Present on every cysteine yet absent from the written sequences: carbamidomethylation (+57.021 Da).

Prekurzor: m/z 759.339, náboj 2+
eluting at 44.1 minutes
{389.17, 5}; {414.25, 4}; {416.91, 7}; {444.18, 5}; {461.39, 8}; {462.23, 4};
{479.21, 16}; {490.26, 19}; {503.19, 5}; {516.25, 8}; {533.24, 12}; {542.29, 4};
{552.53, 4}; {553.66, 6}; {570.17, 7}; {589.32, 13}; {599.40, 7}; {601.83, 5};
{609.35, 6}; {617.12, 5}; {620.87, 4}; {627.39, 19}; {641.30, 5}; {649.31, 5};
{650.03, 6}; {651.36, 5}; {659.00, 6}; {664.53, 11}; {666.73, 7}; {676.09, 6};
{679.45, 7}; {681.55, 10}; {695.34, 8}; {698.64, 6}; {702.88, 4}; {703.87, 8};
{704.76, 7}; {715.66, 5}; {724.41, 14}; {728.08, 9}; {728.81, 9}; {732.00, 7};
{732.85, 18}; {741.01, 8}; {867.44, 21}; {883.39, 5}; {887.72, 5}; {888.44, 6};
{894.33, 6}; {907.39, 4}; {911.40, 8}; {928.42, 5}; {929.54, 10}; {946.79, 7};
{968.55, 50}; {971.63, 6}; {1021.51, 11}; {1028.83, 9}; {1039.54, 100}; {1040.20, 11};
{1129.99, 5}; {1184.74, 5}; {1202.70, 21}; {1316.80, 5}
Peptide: SNNYATDYVES(fo)VK
Posterior probability: 0.85
Other possibilities: anything else [0.15]
Formula: C65H96N16O26
Calculated mass: 1516.6682 Da
Explained intensity: 46%
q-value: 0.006
Species: Rattus norvegicus
Order taken from the database: S1-N2, D7-Y8, E10-K13
Peak assignments: {"490.26": "y4", "589.32": "y5", "867.44": "y7", "968.55": "y8", "1039.54": "y9", "1202.70": "y10", "601.83": "y10^2", "659.00": "y11^2", "479.21": "b4", "651.36": "b6", "929.54": "b8", "1021.51": "y9-18", "533.24": "b5-17", "911.40": "b8-18"}

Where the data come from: Cleaved with trypsin. Source instrument: LTQ Orbitrap Elite. Fragment masses are of low resolution, good to about 0.5 m/z.